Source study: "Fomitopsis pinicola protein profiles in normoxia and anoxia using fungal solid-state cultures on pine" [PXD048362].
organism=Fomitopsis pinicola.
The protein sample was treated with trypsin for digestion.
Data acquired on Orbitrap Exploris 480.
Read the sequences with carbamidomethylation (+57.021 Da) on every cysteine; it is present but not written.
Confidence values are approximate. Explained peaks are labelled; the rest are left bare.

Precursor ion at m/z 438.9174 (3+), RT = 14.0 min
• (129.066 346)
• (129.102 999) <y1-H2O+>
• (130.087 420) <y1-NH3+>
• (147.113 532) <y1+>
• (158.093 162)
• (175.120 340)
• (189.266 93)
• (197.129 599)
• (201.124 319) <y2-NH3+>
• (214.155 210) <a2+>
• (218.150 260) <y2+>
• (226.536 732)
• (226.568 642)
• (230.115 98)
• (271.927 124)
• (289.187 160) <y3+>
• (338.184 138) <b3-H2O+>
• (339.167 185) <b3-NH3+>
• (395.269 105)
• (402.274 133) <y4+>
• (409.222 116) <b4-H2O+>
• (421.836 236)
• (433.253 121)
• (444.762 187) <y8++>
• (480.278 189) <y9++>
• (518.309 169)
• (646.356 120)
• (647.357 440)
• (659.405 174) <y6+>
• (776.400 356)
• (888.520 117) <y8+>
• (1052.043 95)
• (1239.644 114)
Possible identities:
#1 QINATQKEIAAK (99%)
Modified residues: none; Intensity explained: 46%; Cleavages seen: 7 of 11; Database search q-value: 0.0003; Protein match: serine--tRNA ligase (FOMPIDRAFT_1119187, S8EAI0); Measured neutral mass: 1313.730 Da